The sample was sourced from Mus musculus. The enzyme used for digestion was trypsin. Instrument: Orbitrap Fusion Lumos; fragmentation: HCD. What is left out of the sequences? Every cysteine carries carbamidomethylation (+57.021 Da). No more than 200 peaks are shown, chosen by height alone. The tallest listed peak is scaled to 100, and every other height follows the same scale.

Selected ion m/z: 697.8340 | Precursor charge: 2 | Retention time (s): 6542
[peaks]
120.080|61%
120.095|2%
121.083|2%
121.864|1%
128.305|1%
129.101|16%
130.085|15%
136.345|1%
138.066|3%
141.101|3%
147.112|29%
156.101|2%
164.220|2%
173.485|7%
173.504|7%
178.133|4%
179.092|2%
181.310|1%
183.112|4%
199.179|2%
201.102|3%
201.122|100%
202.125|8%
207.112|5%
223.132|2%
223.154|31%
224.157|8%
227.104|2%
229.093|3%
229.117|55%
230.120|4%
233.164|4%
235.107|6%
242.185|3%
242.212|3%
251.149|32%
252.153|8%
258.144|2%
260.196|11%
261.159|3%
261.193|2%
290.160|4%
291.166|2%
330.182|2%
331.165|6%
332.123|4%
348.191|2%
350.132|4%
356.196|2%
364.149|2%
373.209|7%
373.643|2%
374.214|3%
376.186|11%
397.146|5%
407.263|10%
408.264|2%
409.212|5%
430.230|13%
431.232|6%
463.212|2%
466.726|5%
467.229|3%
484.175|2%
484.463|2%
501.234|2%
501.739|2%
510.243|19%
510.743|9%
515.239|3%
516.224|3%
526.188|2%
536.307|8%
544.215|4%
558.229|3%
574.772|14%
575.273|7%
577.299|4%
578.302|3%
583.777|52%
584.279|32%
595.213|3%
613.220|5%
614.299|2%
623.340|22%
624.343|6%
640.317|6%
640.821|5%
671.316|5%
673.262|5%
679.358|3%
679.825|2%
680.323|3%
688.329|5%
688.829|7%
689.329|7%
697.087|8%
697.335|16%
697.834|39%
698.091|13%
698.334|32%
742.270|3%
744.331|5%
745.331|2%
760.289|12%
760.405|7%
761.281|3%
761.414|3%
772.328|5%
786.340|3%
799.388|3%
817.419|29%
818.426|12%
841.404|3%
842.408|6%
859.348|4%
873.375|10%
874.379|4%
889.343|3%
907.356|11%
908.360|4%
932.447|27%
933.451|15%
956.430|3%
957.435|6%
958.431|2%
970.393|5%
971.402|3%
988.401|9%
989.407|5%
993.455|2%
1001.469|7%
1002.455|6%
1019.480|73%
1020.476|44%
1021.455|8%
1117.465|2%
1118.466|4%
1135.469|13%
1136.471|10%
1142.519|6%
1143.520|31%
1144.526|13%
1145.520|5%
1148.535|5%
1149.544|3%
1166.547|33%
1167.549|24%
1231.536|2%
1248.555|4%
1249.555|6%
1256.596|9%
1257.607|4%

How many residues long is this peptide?
The peptide has 12 residues.

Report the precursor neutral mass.
1393.653 Da, which is the difference m/z − 1.00728 multiplied by 2.

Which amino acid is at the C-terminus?
Lysine (K).

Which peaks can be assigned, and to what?
- 147.112: y1
- 260.196: y2
- 407.263: y3
- 536.307: y4
- 623.340: y5
- 760.405: y6
- 817.419: y7
- 409.212: y7^2
- 932.447: y8
- 466.726: y8^2
- 1019.480: y9
- 510.243: y9^2
- 1166.547: y10
- 583.777: y10^2
- 640.317: y11^2
- 229.117: b2
- 376.186: b3
- 772.328: b7
- 988.401: b9
- 1135.469: b10
- 1248.555: b11
- 129.101: y1-H2O
- 130.085: y1-NH3
- 242.185: y2-H2O
- 1001.469: y9-H2O
- 1002.455: y9-NH3
- 501.234: y9-H2O^2
- 1148.535: y10-H2O
- 574.772: y10-H2O^2
- 970.393: b9-H2O
- 1117.465: b10-H2O
- 201.122: a2
- 348.191: a3
- 744.331: a7
- 688.829: p-H2O^2
- 697.834: p^2
- 207.112: int. FS-CO
- 233.164: int. LF-CO
- 235.107: int. FS
- 261.159: int. LF
- 332.123: int. FSD-H2O
- 350.132: int. FSD
- 364.149: int. SEF
- 397.146: int. SDGH
- 120.080: imm. F
- 121.083: imm. F+i
- 202.125: a2+i
- 230.120: b2+i
- 408.264: y3+i
- 467.229: y8^2+i
- 501.739: y9-H2O^2+i
- 510.743: y9^2+i
- 575.273: y10-H2O^2+i
- 584.279: y10^2+i
- 624.343: y5+i
- 640.821: y11^2+i
- 689.329: p-H2O^2+i
- 698.334: p^2+i
- 745.331: a7+i
- 761.414: y6+i
- 818.426: y7+i
- 933.451: y8+i
- 971.402: b9-H2O+i
- 989.407: b9+i
- 1020.476: y9+i
- 1136.471: b10+i
- 1149.544: y10-H2O+i
- 1167.549: y10+i

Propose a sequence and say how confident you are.
DLFSDGHSEFLK
ID confidence: very strong
Likely co-fragmented peptide: HLWDYTFGPEK, charge 2, m/z 696.83; its peaks: b2 251.149, y3 373.209, y4 430.230, y5 577.299, y7 841.404, y8 956.430, y9 1142.519